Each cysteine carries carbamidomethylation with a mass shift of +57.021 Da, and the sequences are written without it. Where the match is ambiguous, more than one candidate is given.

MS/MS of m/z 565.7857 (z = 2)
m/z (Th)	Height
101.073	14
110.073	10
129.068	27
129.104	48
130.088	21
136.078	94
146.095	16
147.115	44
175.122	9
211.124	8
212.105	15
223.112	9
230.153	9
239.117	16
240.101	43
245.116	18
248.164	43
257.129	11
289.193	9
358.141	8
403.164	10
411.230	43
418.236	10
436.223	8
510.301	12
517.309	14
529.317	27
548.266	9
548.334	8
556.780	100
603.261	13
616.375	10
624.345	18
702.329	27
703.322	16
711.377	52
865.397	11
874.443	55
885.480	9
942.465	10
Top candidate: QQYSNVYTK
Confidence in the match: 0.99
Mods: none; Elemental formula: C50H75N13O17; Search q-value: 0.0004; From protein: ATP-dependent protease ATPase subunit HslU (hslU, A0AAW9K418); Precursor neutral mass: 1129.557 Da; Stretches of unproven order: none
Fragment ions: a1 at 101.073 | y1-H2O at 129.104 | y1-NH3 at 130.088 | immonium Y at 136.078 | y1 at 147.115 | y2-H2O at 230.153 | b2-H2O at 239.117 | b2-NH3 at 240.101 | y2 at 248.164 | b2 at 257.129 | b3-NH3 at 403.164 | y3 at 411.230 | y4 at 510.301 | precursor-H2O(2+) at 556.780 | b5-H2O at 603.261 | y5 at 624.345 | b6-H2O at 702.329 | y6 at 711.377 | b7-H2O at 865.397 | y7 at 874.443

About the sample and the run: Conditions of this sample: material: bacterial cells; medium: meat simulation medium; time: exponential growth phase. Proteins were subjected to digestion with trypsin. Tandem mass spectra were obtained on Q Exactive HF-X by means of HCD fragmentation.